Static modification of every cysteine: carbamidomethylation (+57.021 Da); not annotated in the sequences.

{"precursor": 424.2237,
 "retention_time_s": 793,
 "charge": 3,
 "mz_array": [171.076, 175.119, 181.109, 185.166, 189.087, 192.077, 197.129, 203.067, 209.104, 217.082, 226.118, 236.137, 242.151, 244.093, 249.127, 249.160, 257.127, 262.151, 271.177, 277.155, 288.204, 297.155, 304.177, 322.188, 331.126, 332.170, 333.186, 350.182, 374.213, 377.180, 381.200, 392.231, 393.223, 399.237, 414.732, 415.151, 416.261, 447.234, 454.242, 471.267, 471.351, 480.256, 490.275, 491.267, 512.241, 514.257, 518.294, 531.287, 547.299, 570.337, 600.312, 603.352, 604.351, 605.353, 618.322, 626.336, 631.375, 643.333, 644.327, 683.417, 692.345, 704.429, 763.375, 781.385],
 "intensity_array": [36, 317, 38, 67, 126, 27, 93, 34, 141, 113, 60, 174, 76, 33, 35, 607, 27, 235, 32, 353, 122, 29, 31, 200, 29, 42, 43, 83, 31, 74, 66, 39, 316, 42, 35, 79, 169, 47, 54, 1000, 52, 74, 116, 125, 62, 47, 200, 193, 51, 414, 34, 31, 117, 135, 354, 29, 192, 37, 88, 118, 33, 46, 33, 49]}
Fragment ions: 175.119 (y1); 288.204 (y2); 416.261 (y3); 531.287 (y4); 618.322 (y5); 781.385 (y6); 600.312 (y10^2); 209.104 (b2); 322.188 (b3); 393.223 (b4); 490.275 (b5); 271.177 (y2-NH3); 399.237 (y3-NH3); 514.257 (y4-NH3); 763.375 (y6-H2O); 304.177 (b3-H2O); 181.109 (a2); 331.126 (internal-SDQ)
Top candidate: AHLAPYSDQLR (prob. 99%)
Formula: C56H87N17O17; Monoisotopic mass: 1269.6466 Da; Cleavages seen: 10 of 10; Residues whose order the peaks leave open: none

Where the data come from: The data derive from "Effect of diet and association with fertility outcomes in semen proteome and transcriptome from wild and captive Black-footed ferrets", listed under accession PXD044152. The sample originates from Mustela nigripes. Semen from wild and captive black-footed ferrets kept on different diets (wild prairie dog diet, control horsemeat diet, vitamin E supplemented diet, carcass diet) was profiled by proteomics and transcriptomics to explore links between diet, captivity and fertility. For proteomics, semen from animals of the same diet group was pooled because protein amounts were small. Recorded for this sample: material: semen (pooled by diet group); method: C18 nanoLC 60 min, Orbitrap Exploris 480, data-dependent acquisition. Enzyme: trypsin.